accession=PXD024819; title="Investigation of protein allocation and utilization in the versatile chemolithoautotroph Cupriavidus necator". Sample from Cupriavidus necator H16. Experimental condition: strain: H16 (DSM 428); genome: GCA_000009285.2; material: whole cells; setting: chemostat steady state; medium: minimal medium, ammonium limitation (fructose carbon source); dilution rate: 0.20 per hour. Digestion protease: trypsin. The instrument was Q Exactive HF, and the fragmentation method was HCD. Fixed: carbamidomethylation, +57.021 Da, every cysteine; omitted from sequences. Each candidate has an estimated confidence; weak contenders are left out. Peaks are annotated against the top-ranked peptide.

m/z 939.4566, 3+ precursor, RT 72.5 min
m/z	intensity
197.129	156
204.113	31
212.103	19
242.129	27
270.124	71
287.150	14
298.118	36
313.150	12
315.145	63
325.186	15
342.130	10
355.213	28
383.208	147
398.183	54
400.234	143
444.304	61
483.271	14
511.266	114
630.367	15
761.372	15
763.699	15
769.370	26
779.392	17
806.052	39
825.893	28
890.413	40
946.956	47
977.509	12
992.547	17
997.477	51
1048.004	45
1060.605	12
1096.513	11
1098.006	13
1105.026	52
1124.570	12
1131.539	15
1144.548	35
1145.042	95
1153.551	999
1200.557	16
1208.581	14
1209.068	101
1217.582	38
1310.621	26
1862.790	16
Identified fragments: 444.304 -> y3 +LRR | 630.367 -> y5 +AD | 761.372 -> y12 2+ | 825.893 -> y13 2+ +E | 890.413 -> y14 2+ +E | 946.956 -> y15 2+ +L | 997.477 -> y16 2+ +T | 1048.004 -> y17 2+ +T | 1105.026 -> y18 2+ +N | 1153.551 -> y19 2+ +P | 1217.582 -> y20 2+ +Q | 1310.621 -> y21 2+ +W | 197.129 -> b2 +[+26.0157]-LG | 383.208 -> b3 +W | 511.266 -> b4 +Q | 1096.513 -> y18-NH3 2+ | 1144.548 -> y19-H2O 2+ | 1145.042 -> y19-NH3 2+ | 1208.581 -> y20-H2O 2+ | 1209.068 -> y20-NH3 2+ | 355.213 -> a3 | 483.271 -> a4 | 212.103 -> int(PN) | 287.150 -> int(WQ-CO) | 313.150 -> int(PNT) | 315.145 -> int(WQ)
Candidates, best first: {"[+26.0157]-LGWQPNTTLEELCQMMVEADLRR": "85%", "anything else": "15%"}
PTMs: an acetaldehyde adduct on the N-terminus; Precursor error: +0.9 ppm; Cleavages seen: 12 of 22; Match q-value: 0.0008; Taxon: Cupriavidus necator; Neutral mass: 2815.348 Da; Residues whose order the peaks leave open: L1-G2, L12-E18, A19-D20, L21-R23